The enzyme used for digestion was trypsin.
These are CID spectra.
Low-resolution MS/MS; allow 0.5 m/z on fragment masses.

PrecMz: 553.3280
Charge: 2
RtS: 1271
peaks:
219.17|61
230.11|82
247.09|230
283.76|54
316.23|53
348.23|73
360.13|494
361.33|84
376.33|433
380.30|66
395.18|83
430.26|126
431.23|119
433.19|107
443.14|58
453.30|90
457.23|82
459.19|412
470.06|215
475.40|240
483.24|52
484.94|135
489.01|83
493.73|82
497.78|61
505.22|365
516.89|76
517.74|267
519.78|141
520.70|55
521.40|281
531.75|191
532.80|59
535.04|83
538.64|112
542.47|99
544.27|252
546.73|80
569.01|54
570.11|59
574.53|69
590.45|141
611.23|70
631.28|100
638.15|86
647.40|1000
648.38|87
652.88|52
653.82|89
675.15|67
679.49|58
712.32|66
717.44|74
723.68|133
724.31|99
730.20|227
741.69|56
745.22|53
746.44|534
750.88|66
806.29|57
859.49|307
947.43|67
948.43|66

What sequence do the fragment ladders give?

Charge 2+ and m/z 553.3280 put the neutral mass of the precursor at 1104.641 Da.

Starting from water plus a proton (19.018), the y series reads from the C-terminus:
y1 376.33: +357.31 = K(+229.16)
y2 475.40: +99.07 = V
y3 590.45: +115.05 = D
y4 647.40: +56.95 = G
y5 746.44: +99.04 = V
y6 859.49: +113.05 = L/I
How far from the last y ion to MH+? 246.16 = a gap, perhaps D + M, or F + V, or M(+15.99) + V

Start at 1.007 (a proton) and follow the b series from the N-terminus:
b2 247.09: +246.08 = a gap, perhaps D + M, or F + V, or M(+15.99) + V
b3 360.13: +113.04 = L/I
b4 459.19: +99.06 = V
b6 631.28: +172.09 = a gap, perhaps A + T, or D + G
Interval from the last b ion to the full peptide (MH+ less H2O): 456.36 = a gap, perhaps K(+229.16) + V

Result: {246.08}LVGDVK[+229.1629], incomplete where a mass is shown. Any L could be I.

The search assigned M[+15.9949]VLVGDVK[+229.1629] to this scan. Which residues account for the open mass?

246.08: M[+15.9949]V, 246.104 by calculation
Peptide mass: 1104.642 Da (calculated).

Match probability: 99%
Explained peaks: [(647.40, "y(4)+"), (746.44, "y(5)+"), (360.13, "b(3)+"), (376.33, "y(1)+"), (459.19, "b(4)+"), (859.49, "y(6)+"), (544.27, "precursor-H2O++"), (475.40, "y(2)+"), (247.09, "b(2)+"), (590.45, "y(3)+"), (430.26, "y(6)++"), (631.28, "b(6)+"), (648.38, "y(4)+ isotope"), (361.33, "b(3)+ isotope"), (457.23, "y(2)-H2O+"), (712.32, "b(7)-H2O+"), (219.17, "a(2)+")]